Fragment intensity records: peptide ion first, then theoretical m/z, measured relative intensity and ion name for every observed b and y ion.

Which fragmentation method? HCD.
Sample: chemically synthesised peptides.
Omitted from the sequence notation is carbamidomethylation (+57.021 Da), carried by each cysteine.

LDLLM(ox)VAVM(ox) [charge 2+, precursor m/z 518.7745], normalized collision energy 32
166.053;999 (y1)
265.122;297 (y2)
342.202;168 (b3)
229.118;134 (b2)
602.322;91 (b5)
701.390;81 (b6)
336.159;68 (y3)
923.458;66 (y8)
455.286;63 (b4)

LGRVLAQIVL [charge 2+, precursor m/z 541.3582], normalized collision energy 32
738.462;999 (b7)
851.546;785 (b8)
369.735;215 (b7^2)
231.170;185 (y2)
610.404;101 (b6)
950.615;80 (b9)
426.277;74 (b8^2)
426.282;74 (b4)
539.366;48 (b5)
132.102;46 (y1)
327.214;14 (b3)
305.705;14 (b6^2)
344.254;7 (y3)

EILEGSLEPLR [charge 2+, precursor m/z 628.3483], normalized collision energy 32
771.436;999 (y7)
243.134;693 (b2)
900.479;646 (y8)
1013.563;519 (y9)
385.256;433 (y3)
514.298;182 (y4)
714.414;166 (y6)
627.382;158 (y5)
175.119;77 (y1)
356.218;72 (b3)
485.261;17 (b4)
507.285;12 (y9^2)
629.314;12 (b6)
288.203;10 (y2)
450.743;5 (y8^2)
542.282;4 (b5)
1126.647;4 (y10)
742.398;2 (b7)

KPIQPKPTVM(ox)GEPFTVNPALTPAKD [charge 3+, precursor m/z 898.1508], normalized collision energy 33
430.230;999 (y4)
812.451;670 (y8)
531.277;466 (y5)
926.494;388 (y9)
1370.731;374 (y13)
262.140;359 (y2)
226.155;305 (b2)
467.298;254 (b4)
941.001;248 (b17^2)
661.860;237 (b12^2)
1126.610;237 (y11)
1322.714;220 (b12)
1025.563;192 (y10)
685.869;165 (y13^2)
692.445;159 (b6)
339.239;127 (b3)
989.614;103 (b9)
333.177;102 (y3)
883.979;90 (b16^2)
644.361;89 (y6)
834.445;86 (b15^2)
564.350;66 (b5)

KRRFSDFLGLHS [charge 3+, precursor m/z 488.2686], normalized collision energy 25
610.849;999 (b10^2)
395.720;230 (b6^2)
243.109;101 (y2)
554.307;88 (b9^2)
673.367;84 (y6)
469.254;60 (b7^2)
679.378;44 (b11^2)
106.050;40 (y1)